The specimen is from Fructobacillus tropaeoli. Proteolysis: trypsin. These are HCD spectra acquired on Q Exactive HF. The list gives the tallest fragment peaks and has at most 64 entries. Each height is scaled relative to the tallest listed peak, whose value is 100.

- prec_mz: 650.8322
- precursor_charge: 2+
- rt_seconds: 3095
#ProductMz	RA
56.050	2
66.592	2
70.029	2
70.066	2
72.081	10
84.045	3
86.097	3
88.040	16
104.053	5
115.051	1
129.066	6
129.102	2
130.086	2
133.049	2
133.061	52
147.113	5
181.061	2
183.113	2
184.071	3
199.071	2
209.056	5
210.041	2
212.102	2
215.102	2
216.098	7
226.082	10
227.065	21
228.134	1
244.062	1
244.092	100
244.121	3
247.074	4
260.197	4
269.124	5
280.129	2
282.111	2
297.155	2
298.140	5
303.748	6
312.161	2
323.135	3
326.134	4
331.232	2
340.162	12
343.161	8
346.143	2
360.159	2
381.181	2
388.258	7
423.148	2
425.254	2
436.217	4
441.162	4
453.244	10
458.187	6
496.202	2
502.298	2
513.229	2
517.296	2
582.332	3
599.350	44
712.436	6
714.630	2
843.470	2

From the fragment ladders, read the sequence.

The precursor ion at m/z 650.8322 carries charge 2+, so its neutral mass is 1299.650 Da.

Take water plus a proton (19.018) as the start and read the y series from the C-terminus:
y1 147.113: +128.095 = K
y2 260.197: +113.084 = L/I
y3 331.232: +71.035 = A
y4 388.258: +57.026 = G
y5 502.298: +114.040 = N
y6 599.350: +97.052 = P
y7 712.436: +113.086 = L/I
y8 843.470: +131.034 = M
From the last y ion up to MH+: 457.19 = an unassigned stretch

In the b series, reading runs from the N-terminus and begins at a proton (1.007):
b2 244.092: +243.085 = possibly D + Q, or E + N, or G + W
b3 343.161: +99.069 = V
b4 458.187: +115.026 = D

Result: <gap 243.085>VDMLPNGALK, incomplete where a mass is shown. Mass does not tell L from I, so L stands for either.

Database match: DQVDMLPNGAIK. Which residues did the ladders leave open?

243.085 Da is DQ, whose residues add up to 243.086.
Peptide mass: 1299.649 Da (calculated).

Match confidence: 99%
Peaks accounted for:
m/z 70.066: immonium P
m/z 72.081: immonium V
m/z 84.045: immonium Q-NH3
m/z 86.097: immonium L/I
m/z 88.040: a1
m/z 104.053: immonium M
m/z 129.066: int GA
m/z 129.102: y1-H2O
m/z 130.086: y1-NH3
m/z 147.113: y1
m/z 212.102: int PN
m/z 215.102: int VD
m/z 216.098: a2
m/z 226.082: b2-H2O
m/z 227.065: b2-NH3
m/z 228.134: int QV
m/z 244.092: b2
m/z 247.074: int DM
m/z 260.197: y2
m/z 269.124: int PNG
m/z 326.134: b3-NH3
m/z 331.232: y3
m/z 340.162: int PNGA
m/z 343.161: b3
m/z 346.143: int VDM
m/z 360.159: int DML
m/z 388.258: y4
m/z 441.162: b4-NH3
m/z 453.244: int PNGAI
m/z 458.187: b4
m/z 502.298: y5
m/z 582.332: y6-NH3
m/z 599.350: y6
m/z 712.436: y7
m/z 843.470: y8